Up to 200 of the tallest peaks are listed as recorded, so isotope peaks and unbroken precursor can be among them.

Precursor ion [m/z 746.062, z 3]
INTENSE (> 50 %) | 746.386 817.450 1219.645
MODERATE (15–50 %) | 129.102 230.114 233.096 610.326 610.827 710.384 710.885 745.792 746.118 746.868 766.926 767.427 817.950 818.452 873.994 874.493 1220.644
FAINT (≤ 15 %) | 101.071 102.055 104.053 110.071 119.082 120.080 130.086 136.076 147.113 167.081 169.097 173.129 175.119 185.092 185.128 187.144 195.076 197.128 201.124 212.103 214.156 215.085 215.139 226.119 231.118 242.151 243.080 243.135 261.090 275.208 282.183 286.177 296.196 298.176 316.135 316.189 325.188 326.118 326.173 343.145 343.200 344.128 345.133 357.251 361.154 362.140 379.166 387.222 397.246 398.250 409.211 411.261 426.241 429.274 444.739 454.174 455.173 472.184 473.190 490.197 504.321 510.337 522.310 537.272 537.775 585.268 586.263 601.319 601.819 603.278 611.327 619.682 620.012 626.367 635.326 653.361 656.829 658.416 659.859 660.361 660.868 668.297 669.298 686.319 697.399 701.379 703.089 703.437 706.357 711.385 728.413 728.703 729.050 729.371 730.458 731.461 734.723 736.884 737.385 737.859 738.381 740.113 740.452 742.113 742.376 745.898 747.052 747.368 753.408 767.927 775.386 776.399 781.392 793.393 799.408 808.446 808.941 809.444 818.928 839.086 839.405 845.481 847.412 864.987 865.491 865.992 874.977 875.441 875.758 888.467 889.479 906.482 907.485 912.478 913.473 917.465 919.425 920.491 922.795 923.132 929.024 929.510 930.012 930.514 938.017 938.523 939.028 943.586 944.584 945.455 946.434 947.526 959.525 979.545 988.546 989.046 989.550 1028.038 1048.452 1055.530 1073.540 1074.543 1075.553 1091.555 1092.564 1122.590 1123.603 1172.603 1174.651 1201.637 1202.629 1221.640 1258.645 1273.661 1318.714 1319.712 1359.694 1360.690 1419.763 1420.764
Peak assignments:
y1+: 147.113
y2+: 275.208
y6+: 730.458
y7+: 845.481
y8+: 959.525
y9+: 1122.590
y10+: 1219.645
y10++: 610.326
y11+: 1318.714
y11++: 659.859
y12+: 1419.763
y12++: 710.384
y13++: 766.926
y14++: 817.450
y15++: 873.994
y16++: 938.017
y17++: 988.546
b2+: 261.090
b3+: 362.140
b4+: 490.197
b5+: 603.278
y1-H2O+: 129.102
y1-NH3+: 130.086
y3-NH3+: 357.251
y10-H2O+: 1201.637
y10-H2O++: 601.319
y12-H2O++: 701.379
y14-H2O++: 808.446
y15-H2O++: 864.987
y16-H2O++: 929.024
y16-NH3++: 929.510
y17-H2O++: 979.545
b2-H2O+: 243.080
b3-H2O+: 344.128
b4-H2O+: 472.184
b5-H2O+: 585.268
b6-H2O+: 686.319
b7-H2O+: 799.408
a1+: 102.055
a2+: 233.096
internal TV-CO: 173.129
internal LT-CO: 187.144
internal VP: 197.128
internal TV: 201.124
internal TQ-H2O: 212.103
internal QL-CO: 214.156
internal LT: 215.139
internal TQ: 230.114
internal QL: 242.151
internal TVP: 298.176
internal TLT: 316.189
internal TQL-H2O: 325.188
internal MTQ-H2O: 343.145
internal TQL: 343.200
internal MTQ: 361.154
internal LTVP: 411.261
internal LTLT: 429.274
imm. Q: 101.071
imm. M: 104.053
imm. Y: 136.076
internal TQ iso1: 231.118
b3-H2O+ iso1: 345.133
b4-H2O+ iso1: 473.190
y10-H2O++ iso1: 601.819
y10++ iso1: 610.827
y10++ iso2: 611.327
y11++ iso1: 660.361
y11++ iso2: 660.868
y12++ iso1: 710.885
y12++ iso2: 711.385
y6+ iso1: 731.461
y13++ iso1: 767.427
y13++ iso2: 767.927
y14-H2O++ iso1: 808.941
y14-H2O++ iso2: 809.444
y14++ iso1: 817.950
y14++ iso2: 818.452
y15-H2O++ iso1: 865.491
y15-H2O++ iso2: 865.992
y15++ iso1: 874.493
y16-NH3++ iso1: 930.012
y16-NH3++ iso2: 930.514
y16++ iso1: 938.523
y16++ iso2: 939.028
y17++ iso1: 989.046
y17++ iso2: 989.550
y9+ iso1: 1123.603
y10+ iso1: 1220.644
y10+ iso2: 1221.640
y11+ iso1: 1319.712
y12+ iso1: 1420.764
Shortlist:
1) EMTQLTLTVPYNDREAVKK - weak, 50%
2) EMTQLTITVPYNDREAVKK - weak, 50%
Leucine and isoleucine cannot be told apart here.
Neutral mass: 2235.164 Da

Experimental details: This sample is of Akkermansia muciniphila ATCC BAA-835 origin. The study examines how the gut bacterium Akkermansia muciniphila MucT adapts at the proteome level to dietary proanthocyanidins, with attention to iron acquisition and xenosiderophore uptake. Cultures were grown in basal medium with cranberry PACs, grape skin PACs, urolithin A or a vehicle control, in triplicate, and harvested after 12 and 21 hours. The digestion used trypsin. Data were collected with HCD fragmentation on Orbitrap Exploris 480.